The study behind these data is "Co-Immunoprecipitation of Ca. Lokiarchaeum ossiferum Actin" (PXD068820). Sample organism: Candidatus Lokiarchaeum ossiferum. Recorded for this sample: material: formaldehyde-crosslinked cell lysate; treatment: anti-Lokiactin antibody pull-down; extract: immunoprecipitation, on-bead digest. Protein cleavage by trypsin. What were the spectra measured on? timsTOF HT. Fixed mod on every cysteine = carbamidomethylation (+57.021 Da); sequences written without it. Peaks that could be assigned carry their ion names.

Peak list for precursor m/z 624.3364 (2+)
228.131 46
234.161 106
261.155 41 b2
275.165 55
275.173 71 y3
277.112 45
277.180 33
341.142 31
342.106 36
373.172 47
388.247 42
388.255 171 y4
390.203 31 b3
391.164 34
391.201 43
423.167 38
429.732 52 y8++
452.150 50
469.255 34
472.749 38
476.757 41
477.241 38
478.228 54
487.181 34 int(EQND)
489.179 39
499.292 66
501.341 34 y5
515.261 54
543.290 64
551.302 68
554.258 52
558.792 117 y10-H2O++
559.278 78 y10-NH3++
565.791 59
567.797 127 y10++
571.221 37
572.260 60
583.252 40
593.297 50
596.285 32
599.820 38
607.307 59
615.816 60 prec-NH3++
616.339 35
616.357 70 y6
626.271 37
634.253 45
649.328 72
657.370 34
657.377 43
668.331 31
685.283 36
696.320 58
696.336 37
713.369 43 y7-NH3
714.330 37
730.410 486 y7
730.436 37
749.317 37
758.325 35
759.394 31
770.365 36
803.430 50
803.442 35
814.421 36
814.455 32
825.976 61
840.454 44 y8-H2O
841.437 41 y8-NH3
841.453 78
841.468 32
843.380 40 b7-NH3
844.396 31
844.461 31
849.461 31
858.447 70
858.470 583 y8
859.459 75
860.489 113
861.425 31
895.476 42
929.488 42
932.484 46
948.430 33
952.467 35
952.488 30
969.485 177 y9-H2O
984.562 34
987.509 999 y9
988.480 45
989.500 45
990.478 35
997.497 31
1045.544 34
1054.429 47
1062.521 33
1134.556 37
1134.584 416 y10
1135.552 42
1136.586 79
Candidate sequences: {"IFEQNDLLGAK": "secure, 99%"}
Mods: none | Precursor error: +2.0 ppm | Share of listed intensity explained: 51% | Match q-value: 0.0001 | Species: Candidatus Lokiarchaeum | Stretches of unproven order: G9-K11